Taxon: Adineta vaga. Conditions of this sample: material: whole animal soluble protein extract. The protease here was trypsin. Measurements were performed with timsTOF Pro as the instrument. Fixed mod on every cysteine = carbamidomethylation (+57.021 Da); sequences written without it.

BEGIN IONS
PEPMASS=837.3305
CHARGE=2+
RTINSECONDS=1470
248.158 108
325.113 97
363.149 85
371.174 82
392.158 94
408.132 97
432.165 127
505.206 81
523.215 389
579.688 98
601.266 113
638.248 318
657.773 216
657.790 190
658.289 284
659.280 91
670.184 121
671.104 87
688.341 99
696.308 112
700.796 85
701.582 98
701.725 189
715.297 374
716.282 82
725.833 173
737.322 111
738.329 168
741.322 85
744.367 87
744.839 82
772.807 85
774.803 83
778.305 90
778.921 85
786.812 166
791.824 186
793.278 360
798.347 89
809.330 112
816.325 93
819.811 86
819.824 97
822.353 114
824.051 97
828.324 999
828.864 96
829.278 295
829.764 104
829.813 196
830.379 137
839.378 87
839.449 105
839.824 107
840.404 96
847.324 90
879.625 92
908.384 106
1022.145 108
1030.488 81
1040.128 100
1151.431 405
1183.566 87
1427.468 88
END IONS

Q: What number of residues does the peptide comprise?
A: Residues: 13.

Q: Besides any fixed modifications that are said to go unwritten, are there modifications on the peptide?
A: None to report.

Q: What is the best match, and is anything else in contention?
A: EDDNRFCVDCDTK, probability 99%

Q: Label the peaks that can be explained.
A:
m/z 248.16: y2
m/z 505.21: y4-H2O
m/z 523.22: y4
m/z 638.25: y5
m/z 657.79: y10++
m/z 658.29: y10++ 13C
m/z 715.30: y11++
m/z 737.32: y6
m/z 772.81: y12++
m/z 828.32: prec-H2O++
m/z 1151.43: b9